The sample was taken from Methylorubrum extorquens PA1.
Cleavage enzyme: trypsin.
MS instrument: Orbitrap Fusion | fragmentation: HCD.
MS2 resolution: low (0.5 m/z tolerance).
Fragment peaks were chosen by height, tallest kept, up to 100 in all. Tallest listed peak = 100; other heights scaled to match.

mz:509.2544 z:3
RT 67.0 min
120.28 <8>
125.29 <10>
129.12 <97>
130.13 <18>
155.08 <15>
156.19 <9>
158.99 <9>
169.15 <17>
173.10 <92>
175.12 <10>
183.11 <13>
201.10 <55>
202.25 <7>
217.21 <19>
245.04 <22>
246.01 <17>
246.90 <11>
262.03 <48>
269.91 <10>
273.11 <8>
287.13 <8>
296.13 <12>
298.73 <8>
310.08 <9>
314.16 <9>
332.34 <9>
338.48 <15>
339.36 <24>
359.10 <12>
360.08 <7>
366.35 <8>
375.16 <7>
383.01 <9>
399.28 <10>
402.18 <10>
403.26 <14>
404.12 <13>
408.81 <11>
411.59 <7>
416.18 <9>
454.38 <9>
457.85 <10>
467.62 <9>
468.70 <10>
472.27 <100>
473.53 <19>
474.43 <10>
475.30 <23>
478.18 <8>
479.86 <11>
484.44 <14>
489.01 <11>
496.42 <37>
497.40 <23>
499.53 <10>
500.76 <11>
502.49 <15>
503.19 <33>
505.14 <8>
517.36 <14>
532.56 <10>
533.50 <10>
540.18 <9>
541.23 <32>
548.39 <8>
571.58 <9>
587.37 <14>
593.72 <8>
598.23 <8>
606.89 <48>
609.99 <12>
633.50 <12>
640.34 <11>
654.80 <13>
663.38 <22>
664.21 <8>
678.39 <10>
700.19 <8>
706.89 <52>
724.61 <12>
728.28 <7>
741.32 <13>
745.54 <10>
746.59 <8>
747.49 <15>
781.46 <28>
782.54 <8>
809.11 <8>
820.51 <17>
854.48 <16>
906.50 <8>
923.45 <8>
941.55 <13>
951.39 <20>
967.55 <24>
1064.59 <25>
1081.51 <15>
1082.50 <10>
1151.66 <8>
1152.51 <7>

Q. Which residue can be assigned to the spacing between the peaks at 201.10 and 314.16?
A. The step is 113.06; leucine or isoleucine (L/I) has residue mass 113.08 and matches it.

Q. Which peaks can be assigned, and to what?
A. 158.99 imm W; 173.10 a2; 183.11 b2-H2O; 201.10 b2; 262.03 y2; 296.13 b3-H2O; 314.16 b3; 375.16 y3; 472.27 y4; 484.44 y8^2; 503.19 p-H2O^3; 541.23 y9^2; 587.37 y5; 606.89 y10^2; 663.38 y11^2; 706.89 y12^2; 728.28 b6-NH3; 781.46 y7; 782.54 y7 13C; 967.55 y8; 1081.51 y9; 1082.50 y9 13C; 1151.66 b10; 1152.51 b10 13C

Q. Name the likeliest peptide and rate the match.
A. LSLMNWGHDPLKD 99%

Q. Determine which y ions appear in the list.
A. y2, y3, y4, y5, y7, y8, y9, y10, y11 and y12.

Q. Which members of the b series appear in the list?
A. b2, b3 and b10.